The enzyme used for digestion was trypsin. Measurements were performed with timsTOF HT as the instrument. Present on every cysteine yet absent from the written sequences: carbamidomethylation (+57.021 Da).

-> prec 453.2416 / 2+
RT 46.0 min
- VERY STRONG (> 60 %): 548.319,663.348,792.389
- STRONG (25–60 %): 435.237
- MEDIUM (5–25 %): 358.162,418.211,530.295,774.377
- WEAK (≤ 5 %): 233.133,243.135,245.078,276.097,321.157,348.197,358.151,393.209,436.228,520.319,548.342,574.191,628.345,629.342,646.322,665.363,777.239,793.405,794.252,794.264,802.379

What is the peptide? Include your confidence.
{"LEDLPYR": "98%"}

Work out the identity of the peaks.
y3 435.237, y4 548.319, y5 663.348, y6 792.389, b2 243.135, b3 358.162, y2-NH3 321.157, y3-NH3 418.211, y5-NH3 646.322, y6-H2O 774.377, int(ED) 245.078

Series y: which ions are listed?
y3, y4, y5 and y6.

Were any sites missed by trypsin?
None were missed.

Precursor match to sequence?
The calculated m/z comes out at 453.2400, for an error of +3.5 ppm.

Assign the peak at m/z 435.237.
The annotation at m/z 435.237 is y3, which stands for the last 3 residues (PYR), charge 1+.